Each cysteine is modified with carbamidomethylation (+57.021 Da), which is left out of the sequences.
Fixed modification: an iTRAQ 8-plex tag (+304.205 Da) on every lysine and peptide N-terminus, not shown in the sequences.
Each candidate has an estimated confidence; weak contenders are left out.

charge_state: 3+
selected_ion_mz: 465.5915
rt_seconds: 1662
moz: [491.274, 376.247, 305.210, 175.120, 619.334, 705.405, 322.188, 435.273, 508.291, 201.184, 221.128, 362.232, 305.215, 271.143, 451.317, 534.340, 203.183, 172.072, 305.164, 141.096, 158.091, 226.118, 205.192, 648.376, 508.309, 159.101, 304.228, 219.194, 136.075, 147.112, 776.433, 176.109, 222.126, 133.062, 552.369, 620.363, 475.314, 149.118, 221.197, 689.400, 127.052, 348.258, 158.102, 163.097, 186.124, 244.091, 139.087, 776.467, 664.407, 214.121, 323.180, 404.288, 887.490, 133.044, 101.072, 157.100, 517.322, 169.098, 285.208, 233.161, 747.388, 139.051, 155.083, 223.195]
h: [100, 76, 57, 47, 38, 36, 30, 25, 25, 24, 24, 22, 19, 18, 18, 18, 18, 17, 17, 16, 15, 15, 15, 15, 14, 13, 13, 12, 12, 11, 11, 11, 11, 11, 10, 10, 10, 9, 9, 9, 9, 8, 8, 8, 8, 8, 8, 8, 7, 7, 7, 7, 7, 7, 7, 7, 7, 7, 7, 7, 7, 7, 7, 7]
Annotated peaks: imm. Q at 101.072, y1-17 at 158.091, internal GN at 172.072, y1 at 175.120, internal DQ at 244.091, y2-17 at 305.164, whole tag at 305.210, y2 at 322.188, a1 at 348.258, b1 at 376.247, y3 at 435.273, b2 at 491.274, y4-17 at 517.322, y4 at 534.340, b3 at 619.334, y5 at 648.376, y6 at 705.405, b5 at 747.388, y7 at 776.433, y8-17 at 887.490
Top candidate: ADQAGNVIFR
Conf.: confident
Modified residues: only the fixed ones | Monoisotopic mass: 1393.7621 Da | Precursor mass error: -6.7 ppm | Matched intensity: 52% | Bond coverage: 9 of 9 | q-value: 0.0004 | From protein: Succinyl-CoA:3-ketoacid-coenzyme A transferase (OXCT1, A0ABI7Z1F6) | Protein positions: 215-224 | Order not fixed by the main ion series: none

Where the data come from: Sample from Felis catus. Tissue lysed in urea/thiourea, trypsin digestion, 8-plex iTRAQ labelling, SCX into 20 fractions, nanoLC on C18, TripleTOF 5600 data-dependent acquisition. Recorded for this sample: time: 7 days post-infection. Enzymatic digestion was performed using trypsin. The measurements were made on TripleTOF 5600.